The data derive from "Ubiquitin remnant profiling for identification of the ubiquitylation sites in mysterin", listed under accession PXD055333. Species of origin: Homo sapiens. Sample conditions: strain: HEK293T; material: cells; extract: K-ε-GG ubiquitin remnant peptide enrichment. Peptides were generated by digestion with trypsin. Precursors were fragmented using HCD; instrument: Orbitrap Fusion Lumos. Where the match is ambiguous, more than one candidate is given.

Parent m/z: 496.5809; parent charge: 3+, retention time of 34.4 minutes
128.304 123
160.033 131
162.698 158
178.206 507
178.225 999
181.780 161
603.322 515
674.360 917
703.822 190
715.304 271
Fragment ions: 603.322 is y4 | 674.360 is y5 +A | 715.304 is b6
Candidate: EKNPDMVAGEK[GG]R
Reliability: very likely
Alternative assignments: -
Mods: a diglycine remnant of ubiquitin on K11 | Chemical formula: C60H102N20O22S | Monoisotopic mass: 1486.7198 Da | Intensity explained: 43% | Species: Homo sapiens | Measured neutral mass: 1486.721 Da | Order not shown by the fragments: E1-M6, G9-R12